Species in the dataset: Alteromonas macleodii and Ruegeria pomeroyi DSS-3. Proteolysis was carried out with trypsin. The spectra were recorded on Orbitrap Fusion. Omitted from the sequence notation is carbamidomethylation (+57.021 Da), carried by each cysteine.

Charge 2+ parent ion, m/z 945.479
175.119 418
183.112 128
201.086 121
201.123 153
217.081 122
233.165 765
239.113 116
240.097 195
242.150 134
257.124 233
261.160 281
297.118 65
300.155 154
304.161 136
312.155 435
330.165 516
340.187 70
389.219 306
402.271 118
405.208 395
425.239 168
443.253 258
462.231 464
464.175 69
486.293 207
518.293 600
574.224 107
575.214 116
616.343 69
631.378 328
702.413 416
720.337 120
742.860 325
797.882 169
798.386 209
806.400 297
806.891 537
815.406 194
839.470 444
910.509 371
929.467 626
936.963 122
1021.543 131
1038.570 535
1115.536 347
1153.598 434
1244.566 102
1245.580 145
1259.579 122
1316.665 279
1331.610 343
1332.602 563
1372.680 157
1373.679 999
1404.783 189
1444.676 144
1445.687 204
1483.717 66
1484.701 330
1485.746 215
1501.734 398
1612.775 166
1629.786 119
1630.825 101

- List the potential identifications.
    FIQQGYDQAHAILTER, probability 0.99

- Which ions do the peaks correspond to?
  m/z 175.12: y1+
m/z 233.17: a2+
m/z 242.15: int(IQ)
m/z 257.12: int(QQ)
m/z 261.16: b2+
m/z 304.16: y2+
m/z 389.22: b3+
m/z 405.21: y3+
m/z 464.18: int(QGYD)
m/z 518.29: y4+
m/z 631.38: y5+
m/z 702.41: y6+
m/z 720.34: b6-NH3+
m/z 742.86: y13-NH3++
m/z 806.40: y14-H2O++
m/z 806.89: y14-NH3++
m/z 815.41: y14++
m/z 839.47: y7+
m/z 910.51: y8+
m/z 936.96: p-NH3++
m/z 1021.54: y9-NH3+
m/z 1038.57: y9+
m/z 1153.60: y10+
m/z 1259.58: b11+
m/z 1316.67: y11+
m/z 1373.68: y12+
m/z 1483.72: y13-H2O+
m/z 1484.70: y13-NH3+
m/z 1485.75: b13+
m/z 1501.73: y13+
m/z 1612.78: y14-NH3+
m/z 1629.79: y14+
Probable second peptide in the scan: LSELLSEGEPIAADSRAE (2+), giving b2+ 201.12, b3+ 330.17, b4+ 443.25, y4+ 462.23, y9+ 929.47, y11+ 1115.54, y12+ 1244.57, y13+ 1331.61